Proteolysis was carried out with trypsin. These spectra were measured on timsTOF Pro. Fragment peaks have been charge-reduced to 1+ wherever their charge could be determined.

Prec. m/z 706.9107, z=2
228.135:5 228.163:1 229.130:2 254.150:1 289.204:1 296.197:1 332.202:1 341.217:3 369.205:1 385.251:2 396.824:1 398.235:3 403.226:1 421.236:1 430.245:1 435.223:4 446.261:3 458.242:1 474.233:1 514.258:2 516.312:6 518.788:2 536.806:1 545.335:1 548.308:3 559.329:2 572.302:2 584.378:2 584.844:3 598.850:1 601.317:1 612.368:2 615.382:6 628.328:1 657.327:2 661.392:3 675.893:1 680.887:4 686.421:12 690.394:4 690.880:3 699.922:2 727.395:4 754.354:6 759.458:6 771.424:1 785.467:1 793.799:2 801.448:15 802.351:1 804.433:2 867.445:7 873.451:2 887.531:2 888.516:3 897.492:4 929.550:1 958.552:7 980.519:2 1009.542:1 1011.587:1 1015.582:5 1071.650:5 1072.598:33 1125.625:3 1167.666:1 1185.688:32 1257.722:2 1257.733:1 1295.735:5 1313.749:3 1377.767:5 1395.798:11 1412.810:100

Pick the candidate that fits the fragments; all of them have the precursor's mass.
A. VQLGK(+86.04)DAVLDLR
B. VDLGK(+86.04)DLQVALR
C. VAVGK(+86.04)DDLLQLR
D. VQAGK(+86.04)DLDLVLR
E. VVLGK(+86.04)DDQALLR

Final answer: A, VQLGK(+86.04)DAVLDLR.

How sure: probable
What each peak is: 228.135 is b2, 341.217 is b3, 398.235 is b4, 403.226 is y3, 516.312 is y4, 536.806 is y9++, 584.378 is a5, 612.368 is b5, 615.382 is y5, 686.421 is y6, 727.395 is b6, 801.448 is y7, 897.492 is b8, 1015.582 is y8, 1072.598 is y9, 1125.625 is b10, 1167.666 is y10-H2O, 1185.688 is y10, 1295.735 is y11-H2O, 1313.749 is y11, 1412.810 is parent